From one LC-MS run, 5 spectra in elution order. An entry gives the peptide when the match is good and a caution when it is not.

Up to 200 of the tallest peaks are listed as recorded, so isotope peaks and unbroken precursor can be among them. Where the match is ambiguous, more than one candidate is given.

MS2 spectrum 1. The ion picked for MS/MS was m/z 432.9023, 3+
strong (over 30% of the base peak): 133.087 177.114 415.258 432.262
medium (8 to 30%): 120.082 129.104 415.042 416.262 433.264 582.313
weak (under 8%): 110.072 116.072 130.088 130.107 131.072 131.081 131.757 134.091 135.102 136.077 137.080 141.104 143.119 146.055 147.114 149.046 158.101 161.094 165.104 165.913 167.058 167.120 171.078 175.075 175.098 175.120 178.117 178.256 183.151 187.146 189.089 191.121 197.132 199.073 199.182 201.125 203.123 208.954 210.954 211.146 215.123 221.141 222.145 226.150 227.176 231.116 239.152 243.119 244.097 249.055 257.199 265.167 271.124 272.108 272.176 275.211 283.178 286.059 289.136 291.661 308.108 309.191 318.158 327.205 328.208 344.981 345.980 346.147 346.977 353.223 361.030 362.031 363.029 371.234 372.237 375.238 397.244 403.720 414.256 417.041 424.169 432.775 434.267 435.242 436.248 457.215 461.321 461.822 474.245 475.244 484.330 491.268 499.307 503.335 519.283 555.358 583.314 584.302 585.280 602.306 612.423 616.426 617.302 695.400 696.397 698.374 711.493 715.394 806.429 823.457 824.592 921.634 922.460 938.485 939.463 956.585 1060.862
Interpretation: KMVDQLFC(cam)KK, 90%
Formula: C57H97N15O15S2
Error: +9.3 ppm
Intensity explained: 15%
Species: Homo sapiens
Peaks accounted for:
ion	m/z
immonium F	120.08
y1-H2O	129.10
y1-NH3	130.09
y1-H2O isotope	130.11
y1	147.11
b2-NH3	243.12
y2-H2O	257.20
y2	275.21
y4++	291.66
y6-NH3++	403.72
y3	435.24
y3 isotope	436.25
b4-NH3	457.22
b4	474.25
y8++	519.28
y4	582.31
y4 isotope	583.31
b5-H2O	584.30
b5-NH3	585.28
b5	602.31
y5	695.40
y5 isotope	696.40
b6	715.39
y6-NH3	806.43
y6	823.46
y7	938.49

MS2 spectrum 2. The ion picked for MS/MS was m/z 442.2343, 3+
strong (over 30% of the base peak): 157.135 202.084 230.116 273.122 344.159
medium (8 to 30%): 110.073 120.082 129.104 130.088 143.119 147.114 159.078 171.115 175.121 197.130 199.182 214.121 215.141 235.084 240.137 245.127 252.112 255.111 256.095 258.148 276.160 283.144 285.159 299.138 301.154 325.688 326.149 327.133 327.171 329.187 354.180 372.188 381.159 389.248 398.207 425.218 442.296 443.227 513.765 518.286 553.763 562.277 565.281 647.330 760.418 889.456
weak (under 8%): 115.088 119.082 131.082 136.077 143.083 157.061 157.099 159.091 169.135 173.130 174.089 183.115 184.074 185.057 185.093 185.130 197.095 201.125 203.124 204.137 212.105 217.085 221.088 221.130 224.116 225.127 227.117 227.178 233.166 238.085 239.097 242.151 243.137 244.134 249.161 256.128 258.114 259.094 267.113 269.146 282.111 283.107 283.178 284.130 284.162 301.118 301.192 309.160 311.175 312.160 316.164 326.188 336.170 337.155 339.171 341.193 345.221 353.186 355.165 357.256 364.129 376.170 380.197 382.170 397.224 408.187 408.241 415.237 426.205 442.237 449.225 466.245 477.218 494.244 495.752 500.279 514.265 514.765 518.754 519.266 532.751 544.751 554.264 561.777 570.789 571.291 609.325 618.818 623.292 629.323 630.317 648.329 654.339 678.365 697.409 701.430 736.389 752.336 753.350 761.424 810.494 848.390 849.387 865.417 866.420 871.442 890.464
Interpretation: ALNHEIEELEK, 99%
Formula: C57H93N15O21
Error: +10.6 ppm
Intensity explained: 25%
Species: Homo sapiens
Peaks accounted for:
ion	m/z
immonium H	110.07
y1-H2O	129.10
y1-NH3	130.09
y1	147.11
a2	157.14
b2	185.13
y2-H2O	258.15
y2	276.16
b5++	283.14
int(HEI)	380.20
int(NHE)	381.16
y3	389.25
prec+++	442.24
int(LNHE)	494.24
y4-H2O	500.28
y8++	513.77
y8++ isotope	514.27
y8++ 2nd isotope	514.77
y4	518.29
y9-H2O++	561.78
y9-NH3++	562.28
b5	565.28
y9++	570.79
y9++ isotope	571.29
y10-NH3++	618.82
y5-H2O	629.32
y5-NH3	630.32
y5	647.33
y5 isotope	648.33
b6	678.37
y6	760.42
y6 isotope	761.42
y7-H2O	871.44
y7	889.46
y7 isotope	890.46

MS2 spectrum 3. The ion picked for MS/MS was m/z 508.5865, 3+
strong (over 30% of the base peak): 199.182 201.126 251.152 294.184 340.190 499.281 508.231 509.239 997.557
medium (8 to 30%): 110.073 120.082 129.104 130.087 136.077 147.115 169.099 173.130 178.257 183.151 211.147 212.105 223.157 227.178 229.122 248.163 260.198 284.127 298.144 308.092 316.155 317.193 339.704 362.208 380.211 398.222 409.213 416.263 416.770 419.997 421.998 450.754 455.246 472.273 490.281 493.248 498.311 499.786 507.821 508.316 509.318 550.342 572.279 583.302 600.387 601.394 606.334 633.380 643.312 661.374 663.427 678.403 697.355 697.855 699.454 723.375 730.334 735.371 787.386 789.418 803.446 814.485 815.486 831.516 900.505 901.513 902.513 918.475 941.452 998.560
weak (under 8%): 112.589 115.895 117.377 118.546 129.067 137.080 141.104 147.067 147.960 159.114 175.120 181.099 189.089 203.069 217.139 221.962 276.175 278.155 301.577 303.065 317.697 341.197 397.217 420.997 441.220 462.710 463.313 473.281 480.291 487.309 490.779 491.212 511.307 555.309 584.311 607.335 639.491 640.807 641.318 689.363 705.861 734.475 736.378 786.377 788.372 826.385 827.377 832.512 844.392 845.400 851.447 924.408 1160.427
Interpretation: HLFGQPNSAYDFK, 99%
Formula: C71H98N18O20
Error: +11.3 ppm
Intensity explained: 22%
Species: Homo sapiens
Peaks accounted for:
ion	m/z
immonium H	110.07
immonium F	120.08
y1-H2O	129.10
y1-NH3	130.09
immonium Y	136.08
immonium Y isotope	137.08
y1	147.12
a2	223.16
b2	251.15
y2-H2O	276.18
y2	294.18
b3-H2O	380.21
b3	398.22
y3	409.21
b8++	441.22
b4	455.25
y8-NH3++	462.71
a5	555.31
y4	572.28
b5	583.30
b5 isotope	584.31
y5	643.31
y7-H2O	826.39
y7-NH3	827.38
y7	844.39
y7 isotope	845.40
y8-NH3	924.41
y8	941.45

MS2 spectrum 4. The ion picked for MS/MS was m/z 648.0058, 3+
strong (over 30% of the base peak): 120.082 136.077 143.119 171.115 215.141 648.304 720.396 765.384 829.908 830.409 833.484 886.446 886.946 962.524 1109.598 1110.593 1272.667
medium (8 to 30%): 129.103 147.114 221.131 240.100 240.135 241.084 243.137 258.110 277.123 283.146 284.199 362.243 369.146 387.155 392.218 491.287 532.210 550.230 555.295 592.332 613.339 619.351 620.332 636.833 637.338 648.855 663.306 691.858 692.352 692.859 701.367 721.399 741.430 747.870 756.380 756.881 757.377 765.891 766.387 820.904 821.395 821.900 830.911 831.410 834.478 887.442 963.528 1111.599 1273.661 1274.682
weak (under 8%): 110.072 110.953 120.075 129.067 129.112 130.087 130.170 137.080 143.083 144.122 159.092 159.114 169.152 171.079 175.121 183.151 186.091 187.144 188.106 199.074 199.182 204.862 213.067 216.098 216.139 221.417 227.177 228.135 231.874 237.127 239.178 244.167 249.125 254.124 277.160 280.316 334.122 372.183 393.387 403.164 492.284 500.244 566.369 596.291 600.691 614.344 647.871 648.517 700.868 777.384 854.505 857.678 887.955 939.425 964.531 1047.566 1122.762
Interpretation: GLLEEQYFELTQESKK, 99%
Formula: C87H136N20O30
Error: +11.5 ppm
Intensity explained: 75%
Species: Homo sapiens
Peaks accounted for:
ion	m/z
immonium F	120.08
y1-H2O	129.10
y1-NH3	130.09
immonium Y	136.08
immonium Y isotope	137.08
a2	143.12
a2 isotope	144.12
y1	147.11
b2	171.12
int(LT-CO)	187.14
int(LL-CO)	199.18
int(LT)	215.14
int(LL)	227.18
int(EQ-H2O)	240.10
int(LE)	243.14
int(FE-CO)	249.13
int(EQ)	258.11
int(FE)	277.12
b3	284.20
y3	362.24
int(EEQ-H2O)	369.15
int(LEE)	372.18
int(EEQ)	387.16
y4	491.29
y9++	555.30
y5	619.35
y10++	636.83
y10++ isotope	637.34
y11-H2O++	691.86
y11-NH3++	692.35
y11-NH3++ isotope	692.86
y11++	700.87
y11++ isotope	701.37
y6	720.40
y6 isotope	721.40
y12-H2O++	756.38
y12-H2O++ isotope	756.88
y12-H2O++ 2nd isotope	757.38
y12++	765.38
y12++ isotope	765.89
y12++ 2nd isotope	766.39
y13-H2O++	820.90
y13-NH3++	821.40
y13-NH3++ isotope	821.90
y13++	829.91
y13++ isotope	830.41
y13++ 2nd isotope	830.91
y13++ 3rd isotope	831.41
y7	833.48
y14++	886.45
y14++ isotope	886.95
y14++ 2nd isotope	887.44
y8	962.52
y8 isotope	963.53
y8 2nd isotope	964.53
y9	1109.60
y9 isotope	1110.59
y9 2nd isotope	1111.60
y10	1272.67
y10 isotope	1273.66

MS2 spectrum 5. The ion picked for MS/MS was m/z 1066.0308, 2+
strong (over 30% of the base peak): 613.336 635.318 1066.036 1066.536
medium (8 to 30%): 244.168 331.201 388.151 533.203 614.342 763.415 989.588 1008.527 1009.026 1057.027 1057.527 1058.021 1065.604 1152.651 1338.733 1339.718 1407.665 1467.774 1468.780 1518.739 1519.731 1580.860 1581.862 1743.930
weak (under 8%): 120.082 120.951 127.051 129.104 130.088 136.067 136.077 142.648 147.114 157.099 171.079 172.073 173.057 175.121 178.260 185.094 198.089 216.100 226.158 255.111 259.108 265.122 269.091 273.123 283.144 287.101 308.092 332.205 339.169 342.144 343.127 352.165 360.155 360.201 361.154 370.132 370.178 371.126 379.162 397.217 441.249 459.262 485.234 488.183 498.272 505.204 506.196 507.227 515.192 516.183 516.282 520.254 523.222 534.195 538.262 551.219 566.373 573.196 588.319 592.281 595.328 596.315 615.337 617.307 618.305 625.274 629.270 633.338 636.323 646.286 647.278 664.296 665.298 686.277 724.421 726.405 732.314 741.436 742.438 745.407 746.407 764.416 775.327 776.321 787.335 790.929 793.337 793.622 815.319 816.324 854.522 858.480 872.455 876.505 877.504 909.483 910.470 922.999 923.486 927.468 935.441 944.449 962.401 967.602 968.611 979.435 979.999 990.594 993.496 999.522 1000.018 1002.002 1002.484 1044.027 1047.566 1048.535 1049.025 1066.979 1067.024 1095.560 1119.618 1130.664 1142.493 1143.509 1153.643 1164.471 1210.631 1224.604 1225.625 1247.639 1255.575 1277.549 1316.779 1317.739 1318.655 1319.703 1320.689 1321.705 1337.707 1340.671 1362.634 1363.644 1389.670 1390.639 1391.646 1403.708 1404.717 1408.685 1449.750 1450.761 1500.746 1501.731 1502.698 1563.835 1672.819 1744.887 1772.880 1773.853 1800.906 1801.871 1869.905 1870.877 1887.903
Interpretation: KPRC(cam)GVPDSGGFM(ox)LTPGNPK, 55%
Peaks accounted for:
ion	m/z
immonium F	120.08
y1-H2O	129.10
y1-NH3	130.09
y1	147.11
b2	226.16
y2	244.17
int(TPGN)	370.18
y6-H2O	595.33
y6-NH3	596.32
y6	613.34
y6 isotope	614.34
b8	910.47
b18-H2O++	935.44
b18++	944.45
prec-H2O++	1057.03
prec-NH3++	1057.53
prec-NH3++ isotope	1058.02
prec++	1066.04
prec++ isotope	1066.54
b14	1518.74
b14 isotope	1519.73
b17	1773.85
b18-H2O	1869.91
b18-NH3	1870.88
b18	1887.90

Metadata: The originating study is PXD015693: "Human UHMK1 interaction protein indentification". In terms of species, the sample is from Homo sapiens. The study asks how the kinase UHMK1 enhances transcriptional stimulation of ATF4 by identifying proteins that bind UHMK1. Flag-tagged UHMK1 was expressed in HEK293T cells, with an empty vector as control, and the immunocomplex was pulled down and analysed by tandem mass spectrometry. Proteolytic enzyme: trypsin. MS2 fragmentation method: HCD.